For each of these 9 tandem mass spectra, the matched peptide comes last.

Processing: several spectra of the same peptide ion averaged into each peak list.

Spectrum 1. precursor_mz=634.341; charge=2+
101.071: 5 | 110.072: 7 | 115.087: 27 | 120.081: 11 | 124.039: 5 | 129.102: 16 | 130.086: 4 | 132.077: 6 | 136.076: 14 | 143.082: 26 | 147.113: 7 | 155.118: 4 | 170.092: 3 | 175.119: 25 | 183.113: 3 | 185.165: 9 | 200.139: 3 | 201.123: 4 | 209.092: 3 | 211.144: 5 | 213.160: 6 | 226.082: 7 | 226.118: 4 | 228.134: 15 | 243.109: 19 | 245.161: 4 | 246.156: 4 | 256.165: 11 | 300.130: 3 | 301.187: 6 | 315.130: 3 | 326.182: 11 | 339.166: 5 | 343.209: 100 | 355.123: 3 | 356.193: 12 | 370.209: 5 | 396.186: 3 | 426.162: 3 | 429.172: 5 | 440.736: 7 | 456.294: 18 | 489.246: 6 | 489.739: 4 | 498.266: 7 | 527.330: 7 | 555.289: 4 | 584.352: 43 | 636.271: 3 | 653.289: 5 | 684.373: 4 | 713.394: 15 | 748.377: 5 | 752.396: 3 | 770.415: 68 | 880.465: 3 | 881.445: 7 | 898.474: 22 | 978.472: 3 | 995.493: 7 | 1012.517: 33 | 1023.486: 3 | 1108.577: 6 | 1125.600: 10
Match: (carb)-VINQGEGAIPAR
P(correct): 99%
Theoretical neutral mass: 1266.6680 Da
Share of listed intensity explained: 76%
Source protein: FKBP-type 22 kDa peptidyl-prolyl cis-trans isomerase (fklB, P0A9L3)
Marked peaks: 101.071: imm Q; 115.087: a1; 143.082: b1; 175.119: y1; 200.139: internal IN-CO; 211.144: internal IP; 228.134: internal IN; 243.109: internal NQ; 246.156: y2; 256.165: b2; 300.130: internal NQG; 315.130: internal QGE; 326.182: y3-NH3; 343.209: y3; 356.193: internal INQ; 370.209: b3; 429.172: internal NQGE; 440.736: y9-H2O 2+; 456.294: y4; 498.266: b4; 527.330: y5; 555.289: b5; 584.352: y6; 713.394: y7; 770.415: y8; 880.465: y9-H2O; 881.445: y9-NH3; 898.474: y9; 995.493: y10-NH3; 1012.517: y10; 1108.577: y11-NH3; 1125.600: y11

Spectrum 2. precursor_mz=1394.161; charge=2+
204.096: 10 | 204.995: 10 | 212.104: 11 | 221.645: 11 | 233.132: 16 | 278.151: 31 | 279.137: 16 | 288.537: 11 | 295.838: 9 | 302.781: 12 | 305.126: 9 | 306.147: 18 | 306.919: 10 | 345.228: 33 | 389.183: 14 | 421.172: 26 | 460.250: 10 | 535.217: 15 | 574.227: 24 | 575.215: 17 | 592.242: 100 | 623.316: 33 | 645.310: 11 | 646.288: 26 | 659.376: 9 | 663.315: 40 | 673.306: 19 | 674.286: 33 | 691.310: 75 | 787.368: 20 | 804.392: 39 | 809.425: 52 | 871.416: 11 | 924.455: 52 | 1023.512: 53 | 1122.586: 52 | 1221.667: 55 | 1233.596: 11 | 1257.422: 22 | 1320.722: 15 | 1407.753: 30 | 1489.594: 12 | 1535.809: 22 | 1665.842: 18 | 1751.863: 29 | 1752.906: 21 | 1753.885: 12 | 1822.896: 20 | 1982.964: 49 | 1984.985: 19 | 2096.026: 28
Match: (cm)-TFDNGVIC(cam)ASEQSVVVVDSVYDAVR
P(correct): 98%
Theoretical neutral mass: 2786.3069 Da
Share of listed intensity explained: 48%
Source protein: Bifunctional aldehyde-alcohol dehydrogenase AdhE (adhE, P0A9Q7)
Marked peaks: 279.137: a2; 345.228: y3; 460.250: y4; 575.215: b5-H2O; 623.316: y5; 674.286: b6-H2O; 787.368: b7-H2O; 809.425: y7; 924.455: y8; 1023.512: y9; 1122.586: y10; 1221.667: y11; 1320.722: y12; 1407.753: y13; 1535.809: y14; 1751.863: y16; 1822.896: y17; 1982.964: y18; 2096.026: y19

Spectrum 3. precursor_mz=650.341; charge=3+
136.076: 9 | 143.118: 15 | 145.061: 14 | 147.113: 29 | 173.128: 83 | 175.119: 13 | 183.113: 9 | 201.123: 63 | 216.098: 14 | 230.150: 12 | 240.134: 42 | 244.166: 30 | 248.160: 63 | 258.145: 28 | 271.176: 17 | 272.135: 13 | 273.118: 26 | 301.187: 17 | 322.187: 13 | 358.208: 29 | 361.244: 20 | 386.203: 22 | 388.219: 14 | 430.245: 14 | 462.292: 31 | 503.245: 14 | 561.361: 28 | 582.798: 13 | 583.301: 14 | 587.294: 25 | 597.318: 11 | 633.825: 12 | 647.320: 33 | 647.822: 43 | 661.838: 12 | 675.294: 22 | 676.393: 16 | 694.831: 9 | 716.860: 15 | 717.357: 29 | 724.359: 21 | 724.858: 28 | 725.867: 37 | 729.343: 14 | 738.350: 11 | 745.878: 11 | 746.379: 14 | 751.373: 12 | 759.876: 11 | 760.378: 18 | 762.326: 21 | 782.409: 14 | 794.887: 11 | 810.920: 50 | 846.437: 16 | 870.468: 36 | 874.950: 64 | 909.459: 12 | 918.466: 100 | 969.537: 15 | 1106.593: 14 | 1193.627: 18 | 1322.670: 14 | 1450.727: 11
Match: ISGAGIQESHVH(cam)DVTITK
P(correct): 98%
Theoretical neutral mass: 1948.0014 Da
Share of listed intensity explained: 67%
Source protein: Inosine-5'-monophosphate dehydrogenase (guaB, P0ADG7)
Marked peaks: 145.061: internal SG; 147.113: y1; 173.128: a2; 183.113: b2-H2O; 201.123: b2; 216.098: internal SGA; 230.150: a3; 240.134: b3-H2O; 248.160: y2; 258.145: b3; 273.118: internal SGAG; 358.208: a5; 361.244: y3; 386.203: b5; 462.292: y4; 561.361: y5; 597.318: y10 2+; 661.838: y11 2+; 676.393: y6; 694.831: b13 2+; 716.860: y12-H2O 2+; 717.357: y12-NH3 2+; 725.867: y12 2+; 782.409: y13 2+; 794.887: b15 2+; 810.920: y14 2+; 846.437: y15 2+; 870.468: y7; 874.950: y16 2+; 909.459: y17-H2O 2+; 918.466: y17 2+; 969.537: y8; 1106.593: y9; 1193.627: y10; 1322.670: y11; 1450.727: y12

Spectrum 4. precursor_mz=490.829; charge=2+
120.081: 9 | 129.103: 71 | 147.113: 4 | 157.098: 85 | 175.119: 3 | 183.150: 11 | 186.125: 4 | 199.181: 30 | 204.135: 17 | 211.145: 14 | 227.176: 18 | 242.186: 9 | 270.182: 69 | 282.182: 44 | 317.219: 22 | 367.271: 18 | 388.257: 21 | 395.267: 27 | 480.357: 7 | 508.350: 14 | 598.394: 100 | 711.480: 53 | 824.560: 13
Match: (carb)-LILPLAIGK
P(correct): 99%
Theoretical neutral mass: 979.6430 Da
Share of listed intensity explained: 92%
Source protein: 3-dehydroquinate synthase (aroB, P07639)
Marked peaks: 129.103: a1; 147.113: y1; 157.098: b1; 183.150: internal LP-CO; 186.125: y2-H2O; 199.181: internal IL-CO; 204.135: y2; 211.145: internal LP; 227.176: internal IL; 242.186: a2; 270.182: b2; 282.182: internal PLA; 317.219: y3; 388.257: y4; 395.267: internal LPLA; 598.394: y6; 711.480: y7; 824.560: y8

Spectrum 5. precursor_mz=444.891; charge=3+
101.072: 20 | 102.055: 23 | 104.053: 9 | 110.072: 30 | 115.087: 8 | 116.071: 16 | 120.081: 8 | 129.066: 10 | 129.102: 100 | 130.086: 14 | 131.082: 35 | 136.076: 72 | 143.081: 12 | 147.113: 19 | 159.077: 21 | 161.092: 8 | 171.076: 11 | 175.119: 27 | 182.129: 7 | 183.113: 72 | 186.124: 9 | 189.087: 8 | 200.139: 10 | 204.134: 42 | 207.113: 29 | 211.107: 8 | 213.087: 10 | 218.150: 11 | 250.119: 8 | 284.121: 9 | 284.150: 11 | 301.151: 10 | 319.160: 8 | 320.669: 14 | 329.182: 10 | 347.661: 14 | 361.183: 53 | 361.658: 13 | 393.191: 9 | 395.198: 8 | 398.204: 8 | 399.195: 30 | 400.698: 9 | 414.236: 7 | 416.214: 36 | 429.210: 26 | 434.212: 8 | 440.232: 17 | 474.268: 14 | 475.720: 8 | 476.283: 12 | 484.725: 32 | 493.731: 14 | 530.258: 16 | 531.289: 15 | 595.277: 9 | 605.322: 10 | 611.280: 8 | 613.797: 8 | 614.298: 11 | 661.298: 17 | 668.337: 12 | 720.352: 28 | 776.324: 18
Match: KGDLKNM(ox)NPDGK
P(correct): 99%
Theoretical neutral mass: 1331.6503 Da
Share of listed intensity explained: 24%
Source protein: Large ribosomal subunit assembly factor BipA (bipA, P0DTT0)
Marked peaks: 104.053: imm M; 129.102: y1-H2O; 130.086: y1-NH3; 147.113: y1; 186.124: b2; 204.134: y2; 284.121: b3-NH3; 301.151: b3; 319.160: y3; 398.204: y4-H2O; 414.236: b4; 416.214: y4; 530.258: y5

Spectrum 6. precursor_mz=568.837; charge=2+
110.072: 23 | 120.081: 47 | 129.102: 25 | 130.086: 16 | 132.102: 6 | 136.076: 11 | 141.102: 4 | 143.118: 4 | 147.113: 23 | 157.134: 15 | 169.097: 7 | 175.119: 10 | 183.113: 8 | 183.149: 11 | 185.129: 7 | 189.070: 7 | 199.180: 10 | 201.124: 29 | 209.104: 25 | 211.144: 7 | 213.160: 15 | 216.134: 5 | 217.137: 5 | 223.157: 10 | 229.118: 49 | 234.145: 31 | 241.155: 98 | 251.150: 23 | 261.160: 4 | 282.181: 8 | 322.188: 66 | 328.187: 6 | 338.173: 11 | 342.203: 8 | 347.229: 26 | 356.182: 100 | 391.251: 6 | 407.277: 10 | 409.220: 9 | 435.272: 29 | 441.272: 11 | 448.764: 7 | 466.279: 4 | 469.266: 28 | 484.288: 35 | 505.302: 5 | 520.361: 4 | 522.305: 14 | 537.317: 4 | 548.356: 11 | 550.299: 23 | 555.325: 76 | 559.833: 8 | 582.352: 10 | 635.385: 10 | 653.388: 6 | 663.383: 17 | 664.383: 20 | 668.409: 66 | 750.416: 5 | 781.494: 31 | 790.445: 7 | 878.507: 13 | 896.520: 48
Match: (fo)-VLDLIAHISK
P(correct): 99%
Theoretical neutral mass: 1135.6601 Da
Share of listed intensity explained: 80%
Source protein: Glyceraldehyde-3-phosphate dehydrogenase A (gapA, P0A9B2)
Marked peaks: 110.072: imm H; 129.102: y1-H2O; 130.086: y1-NH3; 147.113: y1; 157.134: internal IA-CO; 183.113: internal IS-H2O; 185.129: internal IA; 201.124: internal IS; 209.104: internal AH; 213.160: a2; 216.134: y2-H2O; 223.157: internal HI-CO; 229.118: internal LD; 234.145: y2; 241.155: b2; 251.150: internal HI; 322.188: internal IAH; 328.187: a3; 338.173: b3-H2O; 342.203: internal LDL; 347.229: y3; 356.182: b3; 391.251: y7 2+; 409.220: internal AHIS; 435.272: internal LIAH; 441.272: a4; 448.764: y8 2+; 466.279: y4-H2O; 469.266: b4; 484.288: y4; 505.302: y9 2+; 537.317: y5-H2O; 555.325: y5; 559.833: precursor-H2O 2+; 582.352: b5; 653.388: b6; 668.409: y6; 781.494: y7; 790.445: b7; 878.507: y8-H2O; 896.520: y8

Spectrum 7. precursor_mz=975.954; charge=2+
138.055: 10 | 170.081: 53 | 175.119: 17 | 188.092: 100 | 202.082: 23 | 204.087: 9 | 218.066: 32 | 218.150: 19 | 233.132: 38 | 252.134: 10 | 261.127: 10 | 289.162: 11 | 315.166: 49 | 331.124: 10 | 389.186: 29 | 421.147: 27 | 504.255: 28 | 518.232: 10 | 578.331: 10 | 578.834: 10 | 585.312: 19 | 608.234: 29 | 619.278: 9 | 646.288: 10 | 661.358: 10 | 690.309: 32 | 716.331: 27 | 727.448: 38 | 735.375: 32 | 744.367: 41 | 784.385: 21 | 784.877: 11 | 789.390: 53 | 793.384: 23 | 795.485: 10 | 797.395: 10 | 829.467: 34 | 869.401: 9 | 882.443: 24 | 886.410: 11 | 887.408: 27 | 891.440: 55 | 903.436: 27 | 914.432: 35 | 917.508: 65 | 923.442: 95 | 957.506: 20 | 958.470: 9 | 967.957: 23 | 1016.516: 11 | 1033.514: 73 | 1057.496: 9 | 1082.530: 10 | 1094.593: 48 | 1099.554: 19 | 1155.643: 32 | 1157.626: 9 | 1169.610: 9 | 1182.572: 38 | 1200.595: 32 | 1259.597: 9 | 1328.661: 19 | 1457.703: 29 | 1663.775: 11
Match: M(ox)IQEQTM(cam)LNVADNSGAR
P(correct): 99%
Theoretical neutral mass: 1949.8935 Da
Share of listed intensity explained: 17%
Source protein: Large ribosomal subunit protein uL14 (rplN, P0ADY3)
Marked peaks: 175.119: y1; 233.132: a2; 261.127: b2; 389.186: b3; 504.255: y5; 518.232: b4; 619.278: y6; 646.288: b5; 690.309: y7; 789.390: y8; 886.410: y9-NH3; 903.436: y9; 1016.516: y10

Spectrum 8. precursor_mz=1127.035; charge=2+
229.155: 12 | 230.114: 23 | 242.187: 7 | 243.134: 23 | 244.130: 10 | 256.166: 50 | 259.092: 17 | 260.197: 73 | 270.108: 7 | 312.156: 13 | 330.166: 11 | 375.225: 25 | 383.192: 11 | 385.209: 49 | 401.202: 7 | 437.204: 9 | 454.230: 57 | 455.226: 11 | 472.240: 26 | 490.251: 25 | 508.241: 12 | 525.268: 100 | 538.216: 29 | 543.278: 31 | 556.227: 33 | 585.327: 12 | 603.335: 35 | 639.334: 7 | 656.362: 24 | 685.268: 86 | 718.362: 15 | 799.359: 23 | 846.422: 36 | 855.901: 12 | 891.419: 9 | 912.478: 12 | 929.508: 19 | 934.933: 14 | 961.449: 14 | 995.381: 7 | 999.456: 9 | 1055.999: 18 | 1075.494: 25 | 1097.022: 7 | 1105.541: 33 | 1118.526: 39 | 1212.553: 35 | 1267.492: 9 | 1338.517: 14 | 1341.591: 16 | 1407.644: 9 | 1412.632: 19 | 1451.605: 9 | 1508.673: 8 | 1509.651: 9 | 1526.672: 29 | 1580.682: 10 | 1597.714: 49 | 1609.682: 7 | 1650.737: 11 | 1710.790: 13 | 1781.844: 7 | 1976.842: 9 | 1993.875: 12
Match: (carb)-VLESAIANAEHNDGADIDDLK
P(correct): 99%
Theoretical neutral mass: 2252.0557 Da
Share of listed intensity explained: 74%
Source protein: Large ribosomal subunit protein uL22 (rplV, P61175)
Marked peaks: 242.187: y2-H2O; 243.134: internal LE; 256.166: b2; 260.197: y2; 312.156: internal LES-H2O; 330.166: internal LES; 375.225: y3; 385.209: b3; 401.202: internal LESA; 454.230: b4-H2O; 455.226: b4-H2O M+1; 472.240: b4; 490.251: y4; 525.268: b5-H2O; 543.278: b5; 585.327: y5-H2O; 603.335: y5; 656.362: b6; 718.362: y6; 799.359: y15 2+; 846.422: y8; 855.901: y16 2+; 891.419: y17 2+; 912.478: b9; 934.933: y18 2+; 961.449: y9; 999.456: y19 2+; 1055.999: y20 2+; 1075.494: y10; 1118.526: precursor-NH3 2+; 1212.553: y11; 1341.591: y12; 1407.644: b13; 1412.632: y13; 1508.673: y14-H2O; 1509.651: y14-NH3; 1526.672: y14; 1580.682: y15-NH3; 1597.714: y15; 1650.737: b16; 1710.790: y16; 1781.844: y17; 1976.842: b19-NH3; 1993.875: b19

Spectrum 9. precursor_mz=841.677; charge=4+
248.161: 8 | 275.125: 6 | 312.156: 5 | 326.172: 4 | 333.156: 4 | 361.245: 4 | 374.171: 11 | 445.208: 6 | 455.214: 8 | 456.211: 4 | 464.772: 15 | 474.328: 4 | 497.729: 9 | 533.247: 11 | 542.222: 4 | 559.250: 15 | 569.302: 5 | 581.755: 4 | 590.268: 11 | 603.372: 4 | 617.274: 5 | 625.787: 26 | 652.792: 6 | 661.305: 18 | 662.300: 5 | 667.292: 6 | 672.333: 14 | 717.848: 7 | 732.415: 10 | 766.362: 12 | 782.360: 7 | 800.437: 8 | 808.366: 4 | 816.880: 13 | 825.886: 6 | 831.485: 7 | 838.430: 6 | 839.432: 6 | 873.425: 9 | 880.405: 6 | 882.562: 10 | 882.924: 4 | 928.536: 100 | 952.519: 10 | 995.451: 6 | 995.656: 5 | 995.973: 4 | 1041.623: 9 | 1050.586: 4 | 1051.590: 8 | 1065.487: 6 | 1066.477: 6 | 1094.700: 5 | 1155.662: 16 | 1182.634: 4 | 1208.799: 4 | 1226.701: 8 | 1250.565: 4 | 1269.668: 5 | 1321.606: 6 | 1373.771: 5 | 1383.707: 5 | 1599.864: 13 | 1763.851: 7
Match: HHQTYVNNANAALESLPEF(deam)ANLPVEELITK
P(correct): 99%
Theoretical neutral mass: 3362.6783 Da
Share of listed intensity explained: 67%
Source protein: Superoxide dismutase [Mn] (sodA, P00448)
Marked peaks: 248.161: y2; 275.125: b2; 326.172: internal PVE; 361.245: y3; 455.214: internal PVEE; 456.211: internal PVEE M+1; 464.772: y8 2+; 474.328: y4; 497.729: b8 2+; 533.247: b9 2+; 581.755: b10-NH3 2+; 590.268: b10 2+; 603.372: y5; 617.274: b11-NH3 2+; 625.787: b11 2+; 652.792: b12-NH3 2+; 661.305: b12 2+; 667.292: b5; 717.848: b13 2+; 732.415: y6; 766.362: b6; 816.880: b15-H2O 2+; 825.886: b15 2+; 831.485: y7; 873.425: b16-H2O 2+; 880.405: b7; 928.536: y8; 1041.623: y9; 1065.487: b9; 1066.477: b9 M+1; 1155.662: y10; 1226.701: y11; 1250.565: b11; 1321.606: b12; 1763.851: b16

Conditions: The sample was sourced from Escherichia coli. MS/MS fragmentation: HCD.